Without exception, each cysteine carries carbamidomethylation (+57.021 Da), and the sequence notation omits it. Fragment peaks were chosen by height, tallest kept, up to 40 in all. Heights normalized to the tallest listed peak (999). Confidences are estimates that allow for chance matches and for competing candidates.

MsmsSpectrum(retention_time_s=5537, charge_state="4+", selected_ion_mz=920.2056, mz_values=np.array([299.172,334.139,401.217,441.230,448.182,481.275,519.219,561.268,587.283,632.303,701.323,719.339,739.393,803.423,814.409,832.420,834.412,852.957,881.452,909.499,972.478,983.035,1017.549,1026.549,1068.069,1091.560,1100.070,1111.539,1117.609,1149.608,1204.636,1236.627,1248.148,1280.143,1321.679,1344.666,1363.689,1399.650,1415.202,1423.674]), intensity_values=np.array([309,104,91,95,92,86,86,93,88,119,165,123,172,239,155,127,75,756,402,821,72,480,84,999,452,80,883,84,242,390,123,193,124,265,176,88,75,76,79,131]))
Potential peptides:
1. INAFDASIGTE(+14.02)SCVM(+15.99)SFIVQRPITEPGFYLER (99%)
PTMs: methylation on E11 and oxidation on M15; Molecular formula: C164H253N41O51S2; Monoisotopic mass: 3676.7906 Da; Intensity explained: 84%; Source protein: Ribulose bisphosphate carboxylase small subunit (rbcS, P24395); Taxon: Ectocarpus siliculosus; Precursor neutral mass: 3676.793 Da; Order not fixed by the main ion series: I1-A3, F4-D5, G9-T10, E11-C13, P22-I23, T24-E25, P26-R32
Annotated peaks:
  881.452 y7
  441.230 y7 2+
  1111.539 y9
  1321.679 y11
  739.393 y12 2+
  803.423 y13 2+
  852.957 y14 2+
  909.499 y15 2+
  983.035 y16 2+
  1026.549 y17 2+
  1100.070 y18 2+
  1149.608 y19 2+
  1344.666 y22 2+
  299.172 b3
  561.268 b5
  632.303 b6
  719.339 b7
  832.420 b8
  1017.549 y17-H2O 2+
  1068.069 y18-CH4SO 2+
  1091.560 y18-NH3 2+
  1117.609 y19-CH4SO 2+
  701.323 b7-H2O
  814.409 b8-H2O
  972.478 b10-H2O
  334.139 internal AFD
  448.182 internal NAFD

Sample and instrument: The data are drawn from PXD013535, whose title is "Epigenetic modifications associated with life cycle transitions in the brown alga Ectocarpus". Species sampled: Ectocarpus siliculosus. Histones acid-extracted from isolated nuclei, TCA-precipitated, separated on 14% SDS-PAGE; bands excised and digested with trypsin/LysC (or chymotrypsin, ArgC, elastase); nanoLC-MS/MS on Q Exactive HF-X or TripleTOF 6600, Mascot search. Proteolysis was carried out with trypsin. Note that the data were acquired on Q Exactive HF-X with HCD fragmentation.